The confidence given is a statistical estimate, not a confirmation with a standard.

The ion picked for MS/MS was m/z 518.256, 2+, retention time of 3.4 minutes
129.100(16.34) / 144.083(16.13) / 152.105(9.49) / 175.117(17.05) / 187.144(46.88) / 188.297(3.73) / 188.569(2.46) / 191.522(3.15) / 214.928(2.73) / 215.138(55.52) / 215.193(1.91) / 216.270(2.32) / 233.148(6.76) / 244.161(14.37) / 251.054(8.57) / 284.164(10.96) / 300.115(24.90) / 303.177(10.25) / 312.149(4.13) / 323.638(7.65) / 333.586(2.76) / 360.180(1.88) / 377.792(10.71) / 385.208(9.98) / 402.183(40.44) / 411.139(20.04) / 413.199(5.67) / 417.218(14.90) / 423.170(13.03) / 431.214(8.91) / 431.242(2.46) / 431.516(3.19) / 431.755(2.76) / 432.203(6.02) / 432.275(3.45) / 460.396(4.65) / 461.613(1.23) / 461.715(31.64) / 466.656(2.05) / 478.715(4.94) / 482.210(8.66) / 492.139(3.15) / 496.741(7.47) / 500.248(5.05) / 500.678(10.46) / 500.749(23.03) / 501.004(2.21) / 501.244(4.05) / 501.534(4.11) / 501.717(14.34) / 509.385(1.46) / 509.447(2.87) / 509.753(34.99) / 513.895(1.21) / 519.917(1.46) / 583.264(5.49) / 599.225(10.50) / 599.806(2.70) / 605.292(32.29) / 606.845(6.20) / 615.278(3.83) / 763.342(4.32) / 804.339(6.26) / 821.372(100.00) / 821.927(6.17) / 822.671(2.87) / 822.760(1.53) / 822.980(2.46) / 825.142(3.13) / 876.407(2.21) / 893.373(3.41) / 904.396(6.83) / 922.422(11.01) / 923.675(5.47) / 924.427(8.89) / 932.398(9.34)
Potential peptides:
* LTSESTNQR	high, 99%
Calculated monoisotopic mass: 1034.4993 Da
Matched intensity: 50%
Backbone bonds with an ion: 6 of 8
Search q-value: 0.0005
From protein: Transmembrane emp24 domain-containing protein 4 (TMED4, Q7Z7H5)
Protein positions: 186-194
Protein's organism: Homo sapiens
Neutral mass: 1034.497 Da
Order not shown by the fragments: S3-E4, S5-T6
Annotation:
y1+ 175.12
a2+ 187.14
b2+ 215.14
b3-H2O+ 284.16
y2+ 303.18
y7-H2O++ 402.18
b4-H2O+ 413.20
y3+ 417.22
b4+ 431.21
y8++ 461.72
y4-H2O+ 500.25
y4-NH3+ 501.24
y5+ 605.29
y7-NH3+ 804.34
y7+ 821.37
y8-H2O+ 904.40
y8+ 922.42

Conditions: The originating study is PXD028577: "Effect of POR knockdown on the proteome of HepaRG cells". The sample material stems from Homo sapiens. Proteomic effects of CRISPR/Cas9-mediated POR knockdown in the human hepatic cell line HepaRG were studied. Two independent POR knockdown lines were compared with a vector control line using label-free LC-MS/MS, with three biological replicates each. Recorded for this sample: strain: HepaRG; material: differentiated HepaRG cells. Protease for the digest: trypsin. The data come from 6550 iFunnel Q-TOF LC/MS.